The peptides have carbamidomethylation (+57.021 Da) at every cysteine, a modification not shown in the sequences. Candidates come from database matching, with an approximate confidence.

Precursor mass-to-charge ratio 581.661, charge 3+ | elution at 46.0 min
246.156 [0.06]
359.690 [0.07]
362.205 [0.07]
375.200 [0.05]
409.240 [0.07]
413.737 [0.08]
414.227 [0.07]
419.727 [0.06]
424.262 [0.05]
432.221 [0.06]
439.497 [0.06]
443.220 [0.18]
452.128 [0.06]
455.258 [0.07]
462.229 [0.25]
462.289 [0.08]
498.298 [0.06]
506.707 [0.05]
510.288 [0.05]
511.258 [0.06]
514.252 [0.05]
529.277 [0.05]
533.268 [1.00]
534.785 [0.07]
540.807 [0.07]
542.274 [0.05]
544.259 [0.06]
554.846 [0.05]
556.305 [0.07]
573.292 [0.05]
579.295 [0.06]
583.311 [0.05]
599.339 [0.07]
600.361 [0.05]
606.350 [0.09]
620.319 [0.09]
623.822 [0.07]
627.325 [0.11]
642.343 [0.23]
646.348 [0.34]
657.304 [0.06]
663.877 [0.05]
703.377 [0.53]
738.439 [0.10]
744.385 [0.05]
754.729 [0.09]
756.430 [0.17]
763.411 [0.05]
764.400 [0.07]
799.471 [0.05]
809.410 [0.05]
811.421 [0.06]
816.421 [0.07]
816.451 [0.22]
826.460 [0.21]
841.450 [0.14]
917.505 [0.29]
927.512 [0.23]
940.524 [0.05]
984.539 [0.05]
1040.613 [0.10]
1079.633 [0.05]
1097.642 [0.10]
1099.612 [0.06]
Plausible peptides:
  AKAEELLATLGLASEAR	very strong, 99%
Chemical formula: C75H131N21O26; Theoretical neutral mass: 1741.9574 Da; Intensity explained: 56%; Backbone bonds with an ion: 9 of 16; Source protein: ABC transporter ATP-binding protein (CCNA_00881, A0A0H3C816); Residues: 117-133; Order taken from the database: A1-L6, L7-A8, A16-R17
Peak annotations: 246.156 is y2, 375.200 is y3, 462.229 is y4, 533.268 is y5, 646.348 is y6, 703.377 is y7, 816.451 is y8, 917.505 is y9, 642.343 is b6, 826.460 is b8, 413.737 is b8 2+, 927.512 is b9, 1040.613 is b10, 599.339 is y12-NH3 2+, 663.877 is y13-NH3 2+, 763.411 is y15-H2O 2+, 511.258 is b5-H2O, 455.258 is b9-H2O 2+, 540.807 is b11-NH3 2+

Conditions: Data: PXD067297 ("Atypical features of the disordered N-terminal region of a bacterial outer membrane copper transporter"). Source organism: Caulobacter vibrioides NA1000. Cleavage enzyme: trypsin. Mass spectrometer used: timsTOF Pro.